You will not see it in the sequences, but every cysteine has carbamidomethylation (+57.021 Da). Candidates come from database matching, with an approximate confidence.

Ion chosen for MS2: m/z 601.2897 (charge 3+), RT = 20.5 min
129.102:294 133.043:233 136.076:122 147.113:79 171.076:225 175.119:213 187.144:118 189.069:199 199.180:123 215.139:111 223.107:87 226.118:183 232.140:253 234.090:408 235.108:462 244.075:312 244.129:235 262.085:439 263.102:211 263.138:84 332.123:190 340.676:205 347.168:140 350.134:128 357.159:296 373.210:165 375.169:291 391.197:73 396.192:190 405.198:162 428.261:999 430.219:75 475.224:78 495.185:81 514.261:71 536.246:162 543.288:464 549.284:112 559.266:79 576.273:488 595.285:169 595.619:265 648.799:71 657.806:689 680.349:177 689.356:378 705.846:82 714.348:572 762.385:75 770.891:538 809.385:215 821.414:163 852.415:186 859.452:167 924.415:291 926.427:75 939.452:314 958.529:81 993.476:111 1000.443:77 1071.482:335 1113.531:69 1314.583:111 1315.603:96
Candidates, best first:
- CTLIDKFDEHDGPVR | 99%
Chemical formula: C77H120N22O26S
Calculated monoisotopic mass: 1800.8465 Da
Share of listed intensity explained: 65%
Protein match: Coatomer subunit alpha (COPA, P53621)
Position in protein: 41-55
Residues whose order the peaks leave open: D5-K6, G12-V14
Annotated peaks:
129.102 294 ?
133.043 233 a1
136.076 122 ?
147.113 79 ?
171.076 225 ?
175.119 213 y1
187.144 118 TL-CO internal
189.069 199 ?
199.180 123 ?
215.139 111 TL internal
223.107 87 ?
226.118 183 ?
232.140 253 ?
234.090 408 a2
235.108 462 FD-CO internal
244.075 312 b2-H2O
244.129 235 DK internal
262.085 439 b2
263.102 211 FD internal
263.138 84 ?
332.123 190 ?
340.676 205 y6^2
347.168 140 ?
350.134 128 ?
357.159 296 b3-H2O
373.210 165 ?
375.169 291 b3
391.197 73 DKF internal
396.192 190 y7-H2O^2
405.198 162 y7^2
428.261 999 y4
430.219 75 ?
475.224 78 ?
495.185 81 ?
514.261 71 y13^3
536.246 162 y9^2
543.288 464 y5
549.284 112 ?
559.266 79 ?
576.273 488 ?
595.285 169 prec-H2O^3
595.619 265 prec-NH3^3
648.799 71 y11-H2O^2
657.806 689 y11^2
680.349 177 y6
689.356 378 ?
705.846 82 ?
714.348 572 y12^2
762.385 75 ?
770.891 538 y13^2
809.385 215 y7
821.414 163 y14^2
852.415 186 ?
859.452 167 ?
924.415 291 y8
926.427 75 ?
939.452 314 ?
958.529 81 ?
993.476 111 b8
1000.443 77 ?
1071.482 335 y9
1113.531 69 ?
1314.583 111 ?
1315.603 96 ?

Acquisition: Biological source: Homo sapiens. Sample details: run type: fraction series; strain: Hep3B; material: cells; health: hepatocellular carcinoma; method: Q Exactive, data-dependent LC-MS/MS; fraction: fraction 24. Which fragmentation method? HCD.